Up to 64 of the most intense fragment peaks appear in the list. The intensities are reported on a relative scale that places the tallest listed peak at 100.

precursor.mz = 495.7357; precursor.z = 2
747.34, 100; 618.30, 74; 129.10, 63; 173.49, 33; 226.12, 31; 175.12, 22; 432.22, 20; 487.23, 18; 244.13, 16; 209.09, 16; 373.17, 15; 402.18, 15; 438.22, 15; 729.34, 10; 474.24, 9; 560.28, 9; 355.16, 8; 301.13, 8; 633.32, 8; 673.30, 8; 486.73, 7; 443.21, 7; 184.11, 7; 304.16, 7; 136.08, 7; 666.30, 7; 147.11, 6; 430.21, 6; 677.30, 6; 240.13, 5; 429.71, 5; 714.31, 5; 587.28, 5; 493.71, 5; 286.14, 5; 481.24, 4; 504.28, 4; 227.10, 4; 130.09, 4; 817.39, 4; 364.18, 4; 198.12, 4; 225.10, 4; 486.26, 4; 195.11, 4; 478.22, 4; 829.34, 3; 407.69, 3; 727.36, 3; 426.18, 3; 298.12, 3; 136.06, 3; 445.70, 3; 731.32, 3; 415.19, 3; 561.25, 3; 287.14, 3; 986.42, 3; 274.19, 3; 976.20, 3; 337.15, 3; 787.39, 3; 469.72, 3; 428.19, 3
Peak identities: 175.12 (y1), 226.12 (b2-H2O), 227.10 (b2-NH3), 244.13 (b2), 287.14 (y2-NH3), 304.16 (y2), 355.16 (b3-H2O), 373.17 (b3), 415.19 (y3-NH3), 429.71 (y6-NH3(2+)), 432.22 (y3), 438.22 (y6(2+)), 486.73 (precursor-H2O(2+)), 618.30 (y4), 729.34 (y5-H2O), 747.34 (y5)
Putative peptide: DKEWQER, confident
Calculated monoisotopic mass: 989.4567 Da | Mass error: +0.2 ppm | Matched intensity: 50% | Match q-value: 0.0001 | Precursor neutral mass: 989.457 Da | Stretches of unproven order: none

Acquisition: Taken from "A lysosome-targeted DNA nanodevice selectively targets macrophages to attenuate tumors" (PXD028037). Sample: Mus musculus. The peptides result from digestion with trypsin. Spectra were acquired by HCD fragmentation; the instrument was Orbitrap Fusion Lumos.